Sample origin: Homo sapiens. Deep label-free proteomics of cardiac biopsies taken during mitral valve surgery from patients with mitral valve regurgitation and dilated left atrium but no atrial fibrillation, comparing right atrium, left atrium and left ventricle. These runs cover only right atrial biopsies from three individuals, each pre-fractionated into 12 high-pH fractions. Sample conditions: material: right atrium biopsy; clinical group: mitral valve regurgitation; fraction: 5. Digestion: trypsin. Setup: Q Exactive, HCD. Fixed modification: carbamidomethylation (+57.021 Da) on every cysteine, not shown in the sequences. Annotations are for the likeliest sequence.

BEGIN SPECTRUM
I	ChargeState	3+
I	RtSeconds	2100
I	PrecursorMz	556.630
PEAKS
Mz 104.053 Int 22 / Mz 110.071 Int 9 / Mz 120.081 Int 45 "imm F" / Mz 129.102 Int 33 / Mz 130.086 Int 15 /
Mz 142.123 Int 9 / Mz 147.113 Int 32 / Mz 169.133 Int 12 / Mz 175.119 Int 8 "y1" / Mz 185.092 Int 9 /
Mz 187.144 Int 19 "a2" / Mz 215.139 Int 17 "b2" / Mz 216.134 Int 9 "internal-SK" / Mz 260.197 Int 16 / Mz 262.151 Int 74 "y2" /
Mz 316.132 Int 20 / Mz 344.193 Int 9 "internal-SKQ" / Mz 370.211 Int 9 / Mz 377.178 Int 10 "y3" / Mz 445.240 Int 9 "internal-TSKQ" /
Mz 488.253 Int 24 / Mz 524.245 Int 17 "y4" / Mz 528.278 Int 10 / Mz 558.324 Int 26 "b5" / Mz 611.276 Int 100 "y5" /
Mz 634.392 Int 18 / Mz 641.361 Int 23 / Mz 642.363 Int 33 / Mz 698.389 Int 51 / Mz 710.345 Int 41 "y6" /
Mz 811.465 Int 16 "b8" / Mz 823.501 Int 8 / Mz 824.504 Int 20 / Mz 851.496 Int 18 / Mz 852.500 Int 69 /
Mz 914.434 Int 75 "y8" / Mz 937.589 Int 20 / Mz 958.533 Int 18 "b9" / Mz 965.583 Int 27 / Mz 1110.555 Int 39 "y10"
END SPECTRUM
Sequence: LTSKQPVGFVSFDSR
Probability correct: 0.99
Modifications: none
Explained intensity: 51%
Bond coverage: 10 of 14
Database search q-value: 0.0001
Protein match: RNA-binding protein with multiple splicing (RBPMS, Q93062)
Position in protein: 57-71
Taxon: Homo sapiens
Order not shown by the fragments: L1-T2, S3-Q5, P6-V7